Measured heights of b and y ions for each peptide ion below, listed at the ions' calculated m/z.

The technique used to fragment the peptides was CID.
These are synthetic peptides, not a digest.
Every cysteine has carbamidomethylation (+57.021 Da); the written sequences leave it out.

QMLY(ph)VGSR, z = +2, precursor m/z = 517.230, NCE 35
m/z = 175.119; RelativeIntensity = 7; assignment = y1
m/z = 260.106; RelativeIntensity = 6; assignment = b2
m/z = 262.151; RelativeIntensity = 5; assignment = y2
m/z = 319.172; RelativeIntensity = 74; assignment = y3
m/z = 331.139; RelativeIntensity = 2; assignment = y5++
m/z = 373.190; RelativeIntensity = 5; assignment = b3
m/z = 387.681; RelativeIntensity = 66; assignment = y6++
m/z = 418.241; RelativeIntensity = 100; assignment = y4
m/z = 453.201; RelativeIntensity = 2; assignment = y7++
m/z = 616.220; RelativeIntensity = 2; assignment = b4
m/z = 661.271; RelativeIntensity = 32; assignment = y5
m/z = 715.288; RelativeIntensity = 3; assignment = b5
m/z = 774.355; RelativeIntensity = 23; assignment = y6
m/z = 859.342; RelativeIntensity = 2; assignment = b7

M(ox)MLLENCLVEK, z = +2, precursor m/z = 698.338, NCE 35
m/z = 276.155; RelativeIntensity = 8; assignment = y2
m/z = 279.083; RelativeIntensity = 19; assignment = b2
m/z = 324.673; RelativeIntensity = 2; assignment = y5++
m/z = 375.224; RelativeIntensity = 10; assignment = y3
m/z = 392.167; RelativeIntensity = 56; assignment = b3
m/z = 446.216; RelativeIntensity = 1; assignment = y7++
m/z = 488.308; RelativeIntensity = 6; assignment = y4
m/z = 502.758; RelativeIntensity = 3; assignment = y8++
m/z = 505.251; RelativeIntensity = 16; assignment = b4
m/z = 559.300; RelativeIntensity = 9; assignment = y9++
m/z = 624.820; RelativeIntensity = 3; assignment = y10++
m/z = 634.294; RelativeIntensity = 22; assignment = b5
m/z = 648.339; RelativeIntensity = 32; assignment = y5
m/z = 748.337; RelativeIntensity = 6; assignment = b6
m/z = 762.381; RelativeIntensity = 38; assignment = y6
m/z = 891.424; RelativeIntensity = 80; assignment = y7
m/z = 908.367; RelativeIntensity = 6; assignment = b7
m/z = 1004.508; RelativeIntensity = 100; assignment = y8
m/z = 1021.452; RelativeIntensity = 7; assignment = b8
m/z = 1117.592; RelativeIntensity = 46; assignment = y9
m/z = 1120.520; RelativeIntensity = 13; assignment = b9
m/z = 1248.633; RelativeIntensity = 7; assignment = y10
m/z = 1249.562; RelativeIntensity = 10; assignment = b10

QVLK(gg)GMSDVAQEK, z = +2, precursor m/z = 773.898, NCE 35
m/z = 276.155; RelativeIntensity = 6; assignment = y2
m/z = 341.218; RelativeIntensity = 4; assignment = b3
m/z = 386.213; RelativeIntensity = 6; assignment = b6++
m/z = 404.214; RelativeIntensity = 10; assignment = y3
m/z = 475.251; RelativeIntensity = 31; assignment = y4
m/z = 574.320; RelativeIntensity = 36; assignment = y5
m/z = 583.356; RelativeIntensity = 7; assignment = b4
m/z = 603.793; RelativeIntensity = 39; assignment = y10++
m/z = 636.324; RelativeIntensity = 3; assignment = b11++
m/z = 640.378; RelativeIntensity = 3; assignment = b5
m/z = 660.335; RelativeIntensity = 48; assignment = y11++
m/z = 689.346; RelativeIntensity = 15; assignment = y6
m/z = 700.846; RelativeIntensity = 3; assignment = b12++
m/z = 709.869; RelativeIntensity = 5; assignment = y12++
m/z = 776.378; RelativeIntensity = 5; assignment = y7
m/z = 858.450; RelativeIntensity = 2; assignment = b7
m/z = 907.419; RelativeIntensity = 11; assignment = y8
m/z = 964.440; RelativeIntensity = 100; assignment = y9
m/z = 973.477; RelativeIntensity = 5; assignment = b8
m/z = 1072.546; RelativeIntensity = 5; assignment = b9
m/z = 1143.583; RelativeIntensity = 4; assignment = b10
m/z = 1206.578; RelativeIntensity = 10; assignment = y10
m/z = 1271.641; RelativeIntensity = 3; assignment = b11
m/z = 1319.662; RelativeIntensity = 7; assignment = y11
m/z = 1400.684; RelativeIntensity = 3; assignment = b12

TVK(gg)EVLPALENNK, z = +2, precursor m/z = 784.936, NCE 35
m/z = 261.156; RelativeIntensity = 2; assignment = y2
m/z = 375.199; RelativeIntensity = 8; assignment = y3
m/z = 393.211; RelativeIntensity = 1; assignment = y7++
m/z = 443.261; RelativeIntensity = 17; assignment = b3
m/z = 499.287; RelativeIntensity = 2; assignment = y9++
m/z = 504.241; RelativeIntensity = 10; assignment = y4
m/z = 572.304; RelativeIntensity = 8; assignment = b4
m/z = 617.325; RelativeIntensity = 10; assignment = y5
m/z = 671.372; RelativeIntensity = 21; assignment = b5
m/z = 684.878; RelativeIntensity = 100; assignment = y11++
m/z = 688.362; RelativeIntensity = 4; assignment = y6
m/z = 734.412; RelativeIntensity = 2; assignment = y12++
m/z = 881.509; RelativeIntensity = 3; assignment = b7
m/z = 898.499; RelativeIntensity = 44; assignment = y8
m/z = 952.546; RelativeIntensity = 4; assignment = b8
m/z = 997.568; RelativeIntensity = 23; assignment = y9
m/z = 1065.630; RelativeIntensity = 8; assignment = b9
m/z = 1126.610; RelativeIntensity = 31; assignment = y10
m/z = 1194.673; RelativeIntensity = 5; assignment = b10
m/z = 1308.716; RelativeIntensity = 2; assignment = b11
m/z = 1368.748; RelativeIntensity = 3; assignment = y11
m/z = 1422.759; RelativeIntensity = 1; assignment = b12

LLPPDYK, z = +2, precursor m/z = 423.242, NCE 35
m/z = 227.175; RelativeIntensity = 37; assignment = b2
m/z = 310.176; RelativeIntensity = 61; assignment = y2
m/z = 536.308; RelativeIntensity = 4; assignment = b5
m/z = 619.309; RelativeIntensity = 100; assignment = y5

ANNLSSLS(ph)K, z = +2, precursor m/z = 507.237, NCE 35
m/z = 186.087; RelativeIntensity = 17; assignment = b2
m/z = 300.130; RelativeIntensity = 20; assignment = b3
m/z = 301.133; RelativeIntensity = 2; assignment = y5++
m/z = 314.111; RelativeIntensity = 13; assignment = y2
m/z = 413.214; RelativeIntensity = 49; assignment = b4
m/z = 414.697; RelativeIntensity = 4; assignment = y7++
m/z = 427.195; RelativeIntensity = 6; assignment = y3
m/z = 471.718; RelativeIntensity = 11; assignment = y8++
m/z = 500.246; RelativeIntensity = 9; assignment = b5
m/z = 514.227; RelativeIntensity = 11; assignment = y4
m/z = 587.278; RelativeIntensity = 1; assignment = b6
m/z = 601.259; RelativeIntensity = 100; assignment = y5
m/z = 700.362; RelativeIntensity = 4; assignment = b7
m/z = 714.343; RelativeIntensity = 23; assignment = y6
m/z = 828.386; RelativeIntensity = 31; assignment = y7
m/z = 867.361; RelativeIntensity = 2; assignment = b8

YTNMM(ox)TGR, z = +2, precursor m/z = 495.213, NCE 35
m/z = 232.140; RelativeIntensity = 3; assignment = y2
m/z = 265.118; RelativeIntensity = 25; assignment = b2
m/z = 333.188; RelativeIntensity = 12; assignment = y3
m/z = 363.157; RelativeIntensity = 12; assignment = y6++
m/z = 379.161; RelativeIntensity = 9; assignment = b3
m/z = 413.681; RelativeIntensity = 9; assignment = y7++
m/z = 480.223; RelativeIntensity = 22; assignment = y4
m/z = 611.264; RelativeIntensity = 22; assignment = y5
m/z = 657.237; RelativeIntensity = 6; assignment = b5
m/z = 725.307; RelativeIntensity = 100; assignment = y6
m/z = 826.355; RelativeIntensity = 12; assignment = y7

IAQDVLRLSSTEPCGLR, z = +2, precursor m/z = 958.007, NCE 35
m/z = 345.224; RelativeIntensity = 1; assignment = y3
m/z = 428.214; RelativeIntensity = 4; assignment = b4
m/z = 455.279; RelativeIntensity = 1; assignment = b8++
m/z = 527.282; RelativeIntensity = 2; assignment = b5
m/z = 542.311; RelativeIntensity = 4; assignment = b10++
m/z = 602.308; RelativeIntensity = 79; assignment = y5
m/z = 638.327; RelativeIntensity = 2; assignment = y11++
m/z = 640.366; RelativeIntensity = 2; assignment = b6
m/z = 657.357; RelativeIntensity = 1; assignment = b12++
m/z = 694.869; RelativeIntensity = 6; assignment = y12++
m/z = 731.350; RelativeIntensity = 6; assignment = y6
m/z = 744.404; RelativeIntensity = 88; assignment = y13++
m/z = 785.898; RelativeIntensity = 2; assignment = b14++
m/z = 796.468; RelativeIntensity = 12; assignment = b7
m/z = 801.917; RelativeIntensity = 10; assignment = y14++
m/z = 814.409; RelativeIntensity = 3; assignment = b15++
m/z = 832.398; RelativeIntensity = 8; assignment = y7
m/z = 865.946; RelativeIntensity = 9; assignment = y15++
m/z = 870.951; RelativeIntensity = 4; assignment = b16++
m/z = 901.465; RelativeIntensity = 5; assignment = y16++
m/z = 909.552; RelativeIntensity = 6; assignment = b8
m/z = 919.430; RelativeIntensity = 12; assignment = y8
m/z = 996.584; RelativeIntensity = 6; assignment = b9
m/z = 1006.462; RelativeIntensity = 23; assignment = y9
m/z = 1083.616; RelativeIntensity = 4; assignment = b10
m/z = 1119.546; RelativeIntensity = 28; assignment = y10
m/z = 1184.663; RelativeIntensity = 6; assignment = b11
m/z = 1313.706; RelativeIntensity = 100; assignment = b12
m/z = 1410.759; RelativeIntensity = 1; assignment = b13
m/z = 1570.789; RelativeIntensity = 2; assignment = b14
m/z = 1627.811; RelativeIntensity = 2; assignment = b15
m/z = 1740.895; RelativeIntensity = 14; assignment = b16

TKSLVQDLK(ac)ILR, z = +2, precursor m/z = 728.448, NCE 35
m/z = 230.150; RelativeIntensity = 10; assignment = b2
m/z = 288.203; RelativeIntensity = 14; assignment = y2
m/z = 317.182; RelativeIntensity = 4; assignment = b3
m/z = 401.287; RelativeIntensity = 12; assignment = y3
m/z = 430.266; RelativeIntensity = 9; assignment = b4
m/z = 528.308; RelativeIntensity = 1; assignment = b9++
m/z = 529.334; RelativeIntensity = 19; assignment = b5
m/z = 570.361; RelativeIntensity = 1; assignment = y9++
m/z = 571.393; RelativeIntensity = 18; assignment = y4
m/z = 584.850; RelativeIntensity = 2; assignment = b10++
m/z = 613.877; RelativeIntensity = 25; assignment = y10++
m/z = 657.393; RelativeIntensity = 11; assignment = b6
m/z = 677.924; RelativeIntensity = 9; assignment = y11++
m/z = 684.477; RelativeIntensity = 34; assignment = y5
m/z = 772.420; RelativeIntensity = 16; assignment = b7
m/z = 799.504; RelativeIntensity = 42; assignment = y6
m/z = 885.504; RelativeIntensity = 7; assignment = b8
m/z = 927.562; RelativeIntensity = 100; assignment = y7
m/z = 1026.631; RelativeIntensity = 54; assignment = y8
m/z = 1055.609; RelativeIntensity = 11; assignment = b9
m/z = 1139.715; RelativeIntensity = 28; assignment = y9
m/z = 1168.694; RelativeIntensity = 14; assignment = b10
m/z = 1226.747; RelativeIntensity = 91; assignment = y10
m/z = 1281.778; RelativeIntensity = 17; assignment = b11

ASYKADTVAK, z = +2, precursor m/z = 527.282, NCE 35
m/z = 218.150; RelativeIntensity = 14; assignment = y2
m/z = 317.218; RelativeIntensity = 2; assignment = y3
m/z = 322.140; RelativeIntensity = 2; assignment = b3
m/z = 366.716; RelativeIntensity = 14; assignment = y7++
m/z = 369.177; RelativeIntensity = 5; assignment = b7++
m/z = 418.266; RelativeIntensity = 61; assignment = y4
m/z = 448.248; RelativeIntensity = 68; assignment = y8++
m/z = 450.235; RelativeIntensity = 11; assignment = b4
m/z = 454.230; RelativeIntensity = 9; assignment = b9++
m/z = 491.764; RelativeIntensity = 50; assignment = y9++
m/z = 521.272; RelativeIntensity = 27; assignment = b5
m/z = 533.293; RelativeIntensity = 9; assignment = y5
m/z = 604.330; RelativeIntensity = 100; assignment = y6
m/z = 636.299; RelativeIntensity = 43; assignment = b6
m/z = 732.425; RelativeIntensity = 43; assignment = y7
m/z = 737.346; RelativeIntensity = 7; assignment = b7
m/z = 836.415; RelativeIntensity = 25; assignment = b8
m/z = 895.488; RelativeIntensity = 16; assignment = y8
m/z = 907.452; RelativeIntensity = 25; assignment = b9

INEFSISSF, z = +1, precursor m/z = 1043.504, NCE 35
m/z = 340.150; RelativeIntensity = 7; assignment = y3
m/z = 357.177; RelativeIntensity = 7; assignment = b3
m/z = 453.234; RelativeIntensity = 5; assignment = y4
m/z = 504.245; RelativeIntensity = 19; assignment = b4
m/z = 540.266; RelativeIntensity = 19; assignment = y5
m/z = 591.277; RelativeIntensity = 18; assignment = b5
m/z = 687.335; RelativeIntensity = 59; assignment = y6
m/z = 704.361; RelativeIntensity = 96; assignment = b6
m/z = 791.393; RelativeIntensity = 34; assignment = b7
m/z = 816.377; RelativeIntensity = 19; assignment = y7
m/z = 878.425; RelativeIntensity = 100; assignment = b8
m/z = 930.420; RelativeIntensity = 4; assignment = y8

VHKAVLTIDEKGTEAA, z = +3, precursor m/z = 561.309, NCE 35
m/z = 161.092; RelativeIntensity = 1; assignment = y2
m/z = 237.135; RelativeIntensity = 9; assignment = b2
m/z = 324.713; RelativeIntensity = 8; assignment = b6++
m/z = 365.230; RelativeIntensity = 1; assignment = b3
m/z = 375.237; RelativeIntensity = 12; assignment = b7++
m/z = 410.688; RelativeIntensity = 2; assignment = y8++
m/z = 431.779; RelativeIntensity = 37; assignment = b8++
m/z = 436.267; RelativeIntensity = 2; assignment = b4
m/z = 448.204; RelativeIntensity = 2; assignment = y5
m/z = 467.230; RelativeIntensity = 9; assignment = y9++
m/z = 489.293; RelativeIntensity = 22; assignment = b9++
m/z = 517.754; RelativeIntensity = 12; assignment = y10++
m/z = 535.335; RelativeIntensity = 11; assignment = b5
m/z = 574.296; RelativeIntensity = 1; assignment = y11++
m/z = 576.299; RelativeIntensity = 4; assignment = y6
m/z = 617.861; RelativeIntensity = 7; assignment = b11++
m/z = 646.372; RelativeIntensity = 3; assignment = b12++
m/z = 648.419; RelativeIntensity = 20; assignment = b6
m/z = 696.896; RelativeIntensity = 7; assignment = b13++
m/z = 705.341; RelativeIntensity = 15; assignment = y7
m/z = 723.396; RelativeIntensity = 20; assignment = y14++
m/z = 749.467; RelativeIntensity = 15; assignment = b7
m/z = 761.417; RelativeIntensity = 100; assignment = b14++
m/z = 791.925; RelativeIntensity = 4; assignment = y15++
m/z = 796.936; RelativeIntensity = 100; assignment = b15++
m/z = 820.368; RelativeIntensity = 47; assignment = y8
m/z = 862.551; RelativeIntensity = 4; assignment = b8
m/z = 933.452; RelativeIntensity = 11; assignment = y9
m/z = 977.578; RelativeIntensity = 2; assignment = b9
m/z = 1034.500; RelativeIntensity = 3; assignment = y10